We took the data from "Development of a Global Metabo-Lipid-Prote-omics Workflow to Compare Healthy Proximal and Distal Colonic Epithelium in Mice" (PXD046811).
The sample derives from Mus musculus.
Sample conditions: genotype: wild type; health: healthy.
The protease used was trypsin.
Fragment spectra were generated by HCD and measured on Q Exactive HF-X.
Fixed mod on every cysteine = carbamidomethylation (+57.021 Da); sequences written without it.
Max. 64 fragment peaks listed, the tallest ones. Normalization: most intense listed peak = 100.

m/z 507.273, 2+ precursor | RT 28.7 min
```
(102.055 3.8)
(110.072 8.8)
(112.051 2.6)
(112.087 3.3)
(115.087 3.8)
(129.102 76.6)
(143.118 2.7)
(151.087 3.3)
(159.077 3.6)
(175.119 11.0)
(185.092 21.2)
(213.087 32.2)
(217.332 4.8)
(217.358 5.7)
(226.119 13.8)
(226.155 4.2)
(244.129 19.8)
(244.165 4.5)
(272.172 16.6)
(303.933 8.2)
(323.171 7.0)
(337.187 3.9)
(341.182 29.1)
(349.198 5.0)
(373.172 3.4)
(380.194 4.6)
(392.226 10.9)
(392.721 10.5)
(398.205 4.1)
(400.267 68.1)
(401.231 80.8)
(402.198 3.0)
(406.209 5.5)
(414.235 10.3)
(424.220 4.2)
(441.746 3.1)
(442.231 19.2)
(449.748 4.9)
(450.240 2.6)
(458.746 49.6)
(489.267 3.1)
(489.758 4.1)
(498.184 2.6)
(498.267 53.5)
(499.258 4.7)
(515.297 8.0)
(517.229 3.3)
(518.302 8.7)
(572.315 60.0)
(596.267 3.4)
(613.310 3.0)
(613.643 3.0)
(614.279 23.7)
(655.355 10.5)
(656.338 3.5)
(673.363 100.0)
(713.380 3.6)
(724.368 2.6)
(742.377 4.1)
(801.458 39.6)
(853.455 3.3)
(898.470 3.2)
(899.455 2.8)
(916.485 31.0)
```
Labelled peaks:
- 175.119: y1 +R
- 272.172: y2 +P
- 400.267: y3 +K
- 515.297: y4 +D
- 572.315: y5 +G
- 673.363: y6 +T
- 337.187: y6²⁺
- 801.458: y7 +K
- 401.231: y7²⁺
- 916.485: y8 +D
- 458.746: y8²⁺
- 213.087: b2 +PD
- 341.182: b3 +K
- 442.231: b4 +T
- 614.279: b6 +GD
- 742.377: b7 +K
- 655.355: y6-H2O
- 656.338: y6-NH3
- 392.226: y7-H2O²⁺
- 392.721: y7-NH3²⁺
- 898.470: y8-H2O
- 899.455: y8-NH3
- 323.171: b3-H2O
- 424.220: b4-H2O
- 596.267: b6-H2O
- 724.368: b7-H2O
- 185.092: a2
- 414.235: a4
- 498.267: precursor-H2O²⁺
- 159.077: int. TG
- 226.155: int. KP
- 244.129: int. DK
- 398.205: int. GDKP
- 402.198: int. DKTG
- 112.087: immonium R-NH3
Peptide: PDKTGDKPR [high, 99%]
Calculated mass: 1012.5302 Da; Backbone bonds with an ion: 8 of 8; Organism: Mus musculus; Order not shown by the fragments: none